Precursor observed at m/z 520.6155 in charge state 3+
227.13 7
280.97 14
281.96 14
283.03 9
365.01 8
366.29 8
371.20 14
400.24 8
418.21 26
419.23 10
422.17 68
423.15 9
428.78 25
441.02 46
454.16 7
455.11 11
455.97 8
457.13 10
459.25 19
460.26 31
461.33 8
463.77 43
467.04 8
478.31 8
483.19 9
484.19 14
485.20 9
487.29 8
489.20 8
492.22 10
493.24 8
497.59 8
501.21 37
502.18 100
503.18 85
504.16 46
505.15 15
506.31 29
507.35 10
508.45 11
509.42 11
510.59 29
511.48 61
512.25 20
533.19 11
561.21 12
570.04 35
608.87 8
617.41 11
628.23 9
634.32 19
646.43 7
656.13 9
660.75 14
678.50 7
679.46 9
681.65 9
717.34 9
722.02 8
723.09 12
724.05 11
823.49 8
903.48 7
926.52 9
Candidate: ITRQEIGQIVGCSR
Certainty: tentative, 55%
Other possibilities: another sequence or form (tentative, 45%)
Measured neutral mass: 1558.825 Da
What each peak is: 365.01 [y3]; 422.17 [y4]; 634.32 [y6]; 467.04 [y9^2]; 483.19 [y13^3]; 371.20 [b3]; 628.23 [b5]; 926.52 [b8]; 463.77 [b8^2]; 570.04 [b10^2]; 511.48 [b9-H2O^2]; 423.15 [y4 M+1]

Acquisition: Proteolytic enzyme: trypsin. Data were collected with CID fragmentation on LTQ Orbitrap Elite. Low-resolution MS/MS; allow 0.5 m/z on fragment masses.